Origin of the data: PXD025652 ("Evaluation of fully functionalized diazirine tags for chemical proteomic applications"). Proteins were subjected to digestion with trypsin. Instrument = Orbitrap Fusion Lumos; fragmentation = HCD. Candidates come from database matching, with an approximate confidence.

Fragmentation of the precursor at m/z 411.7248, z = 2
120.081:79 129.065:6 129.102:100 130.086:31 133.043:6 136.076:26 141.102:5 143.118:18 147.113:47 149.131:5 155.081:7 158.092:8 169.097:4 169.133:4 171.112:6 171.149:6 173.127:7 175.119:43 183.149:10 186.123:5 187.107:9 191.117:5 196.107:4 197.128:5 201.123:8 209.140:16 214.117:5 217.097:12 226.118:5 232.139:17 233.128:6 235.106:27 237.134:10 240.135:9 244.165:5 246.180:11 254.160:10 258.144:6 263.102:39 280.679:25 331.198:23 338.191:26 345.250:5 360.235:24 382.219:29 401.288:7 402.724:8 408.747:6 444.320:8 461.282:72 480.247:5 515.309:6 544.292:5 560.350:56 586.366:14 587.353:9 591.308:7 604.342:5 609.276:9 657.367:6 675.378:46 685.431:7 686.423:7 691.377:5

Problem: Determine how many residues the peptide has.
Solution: A total of 7 residues.

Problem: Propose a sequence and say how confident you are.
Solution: FDVTKGR 99%

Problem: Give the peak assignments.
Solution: {"imm(F)": 120.081, "y1-NH3": 158.092, "VT-CO internal": 173.127, "y1": 175.119, "KG internal": 186.123, "VT internal": 201.123, "y2": 232.139, "a2": 235.106, "b2": 263.102, "y5²⁺": 280.679, "y6²⁺": 338.191, "y3": 360.235, "parent-H2O²⁺": 402.724, "y4": 461.282, "y5": 560.350, "b5": 591.308, "y6-H2O": 657.367, "y6": 675.378}

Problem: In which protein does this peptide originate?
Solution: Membrane-associated progesterone receptor component 1 (PGRMC1, O00264), residues 98 to 104.

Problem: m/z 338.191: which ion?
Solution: m/z 338.191 represents y6²⁺, namely the last 6 residues (DVTKGR), charge 2+.